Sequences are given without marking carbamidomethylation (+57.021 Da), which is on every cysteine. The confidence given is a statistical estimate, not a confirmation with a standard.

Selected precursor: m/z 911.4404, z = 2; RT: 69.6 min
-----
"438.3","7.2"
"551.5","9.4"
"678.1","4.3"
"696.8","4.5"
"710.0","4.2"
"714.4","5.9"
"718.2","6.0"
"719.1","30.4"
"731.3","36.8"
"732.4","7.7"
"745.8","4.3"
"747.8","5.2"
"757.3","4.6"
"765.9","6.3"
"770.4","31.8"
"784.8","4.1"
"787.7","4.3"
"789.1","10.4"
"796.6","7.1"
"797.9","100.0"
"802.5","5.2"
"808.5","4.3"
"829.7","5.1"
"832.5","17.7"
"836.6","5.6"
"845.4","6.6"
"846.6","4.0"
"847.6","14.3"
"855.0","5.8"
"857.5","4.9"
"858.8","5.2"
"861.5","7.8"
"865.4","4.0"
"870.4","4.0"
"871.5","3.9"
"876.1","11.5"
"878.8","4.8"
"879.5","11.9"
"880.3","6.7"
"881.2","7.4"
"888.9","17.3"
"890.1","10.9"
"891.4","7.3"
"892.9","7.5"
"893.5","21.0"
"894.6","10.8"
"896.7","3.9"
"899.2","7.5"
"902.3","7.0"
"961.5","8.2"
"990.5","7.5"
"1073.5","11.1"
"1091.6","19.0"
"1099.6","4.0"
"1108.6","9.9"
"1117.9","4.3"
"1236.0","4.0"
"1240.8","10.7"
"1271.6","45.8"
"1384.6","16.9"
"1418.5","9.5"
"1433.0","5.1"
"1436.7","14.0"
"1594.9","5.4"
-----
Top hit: INPIIYM[Oxidation]ETPTEDRN 99%
Monoisotopic mass: 1820.8615 Da
Error: +2.6 ppm
Bond coverage: 8 of 14
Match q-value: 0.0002
Annotated peaks:
m/z 797.9: y13(2+)
m/z 1271.6: y10
m/z 731.3: y6
m/z 1091.6: b9
m/z 832.5: y7
m/z 1384.6: y11
m/z 1073.5: b9-18
m/z 789.1: y13-18(2+)
m/z 1108.6: y9
m/z 551.5: b5
m/z 961.5: y8
m/z 861.5: b7
m/z 732.4: y6 isotope
m/z 990.5: b8
m/z 438.3: b4
m/z 855.0: y14(2+)
m/z 1594.9: y13

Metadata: Taxonomy: Staphylococcus aureus subsp. aureus str. Newman. Experimental condition: strain: Newman; material: cells; medium: chemically defined medium without methionine; treatment: methionine addition after methionine deprivation; dose: 10 mM methionine; time: 60 min after methionine addition; method: Orbitrap Elite, label-free. Digest: trypsin. Fragmentation was carried out by CID. Expect fragment mass errors of up to 0.5 m/z.